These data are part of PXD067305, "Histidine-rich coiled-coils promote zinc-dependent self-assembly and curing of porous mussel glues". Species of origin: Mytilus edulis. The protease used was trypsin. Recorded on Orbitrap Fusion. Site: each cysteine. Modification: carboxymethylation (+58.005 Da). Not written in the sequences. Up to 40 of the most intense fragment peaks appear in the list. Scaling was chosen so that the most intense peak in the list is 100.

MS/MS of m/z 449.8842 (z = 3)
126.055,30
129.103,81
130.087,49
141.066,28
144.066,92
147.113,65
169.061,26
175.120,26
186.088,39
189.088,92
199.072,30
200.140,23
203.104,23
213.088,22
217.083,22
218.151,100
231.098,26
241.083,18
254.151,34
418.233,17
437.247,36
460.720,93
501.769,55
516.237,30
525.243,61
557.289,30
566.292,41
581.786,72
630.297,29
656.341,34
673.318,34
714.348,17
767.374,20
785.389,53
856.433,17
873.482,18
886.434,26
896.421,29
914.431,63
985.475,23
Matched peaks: {"147.113": "y1 +K", "218.151": "y2 +A", "418.233": "y4 +AE", "873.482": "y8", "437.247": "y8 2+", "501.769": "y9 2+ +E", "566.292": "y10 2+ +E", "217.083": "b2 +DT", "129.103": "y1-H2O", "130.087": "y1-NH3", "200.140": "y2-H2O", "516.237": "y5-NH3", "557.289": "y10-H2O 2+", "199.072": "b2-H2O", "189.088": "a2"}
Proposed peptides:
1. DTEEALRDAEAK	confident, 99%
Modified residues: none
Elemental formula: C54H90N16O24
Intensity explained: 43%
Bond coverage: 6 of 11
Neutral mass: 1346.631 Da
Order not fixed by the main ion series: D1-T2, A5-D8, A9-E10